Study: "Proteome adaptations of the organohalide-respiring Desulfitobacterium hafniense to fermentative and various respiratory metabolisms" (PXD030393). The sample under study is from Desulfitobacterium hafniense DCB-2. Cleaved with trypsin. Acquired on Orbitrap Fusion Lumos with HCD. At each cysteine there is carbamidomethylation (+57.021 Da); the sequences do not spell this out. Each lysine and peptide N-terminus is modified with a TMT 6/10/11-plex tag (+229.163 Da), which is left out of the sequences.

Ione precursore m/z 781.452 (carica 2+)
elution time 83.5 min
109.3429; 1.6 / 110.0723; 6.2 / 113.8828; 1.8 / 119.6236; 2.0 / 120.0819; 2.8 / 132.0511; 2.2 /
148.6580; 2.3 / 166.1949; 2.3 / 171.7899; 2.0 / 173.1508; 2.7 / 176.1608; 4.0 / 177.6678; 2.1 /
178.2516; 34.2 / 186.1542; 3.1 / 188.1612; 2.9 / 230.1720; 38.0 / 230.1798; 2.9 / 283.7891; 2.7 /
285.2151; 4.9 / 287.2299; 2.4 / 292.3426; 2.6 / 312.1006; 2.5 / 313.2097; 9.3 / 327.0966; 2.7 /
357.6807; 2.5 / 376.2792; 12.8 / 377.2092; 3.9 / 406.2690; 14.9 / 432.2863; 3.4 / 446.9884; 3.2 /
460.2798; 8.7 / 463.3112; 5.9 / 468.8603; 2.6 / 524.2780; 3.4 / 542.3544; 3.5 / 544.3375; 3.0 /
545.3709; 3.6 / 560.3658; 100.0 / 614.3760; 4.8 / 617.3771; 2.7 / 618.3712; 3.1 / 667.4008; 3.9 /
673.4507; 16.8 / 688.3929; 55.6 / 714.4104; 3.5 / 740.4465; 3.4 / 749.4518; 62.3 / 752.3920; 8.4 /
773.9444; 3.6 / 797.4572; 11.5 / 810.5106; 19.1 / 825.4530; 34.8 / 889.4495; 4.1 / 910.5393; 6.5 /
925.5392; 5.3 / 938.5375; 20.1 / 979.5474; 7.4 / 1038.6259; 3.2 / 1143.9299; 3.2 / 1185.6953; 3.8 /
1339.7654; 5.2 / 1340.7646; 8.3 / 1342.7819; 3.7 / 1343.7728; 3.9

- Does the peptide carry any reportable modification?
  Yes, record oxidation on M1.

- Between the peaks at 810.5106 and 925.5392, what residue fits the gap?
  A residue mass of 115.0269, that of aspartate (D), matches the observed gap of 115.0286.

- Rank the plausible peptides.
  {"M(+15.99)FLDHLPSK": 0.99}

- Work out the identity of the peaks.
  y1 at 376.28 | y2 at 463.31 | y3 at 560.37 | y4 at 673.45 | y5 at 810.51 | y6 at 925.54 | y7 at 1038.63 | y8 at 1185.70 | b1 at 377.21 | b2 at 524.28 | b4 at 752.39 | b5 at 889.45 | y3-H2O at 542.35 | b2-CH4SO at 460.28 | b4-CH4SO at 688.39 | b5-CH4SO at 825.45 | b6-CH4SO at 938.54 | precursor-CH4SO 2+ at 749.45 | imm H at 110.07 | imm F at 120.08 | intact tag at 230.17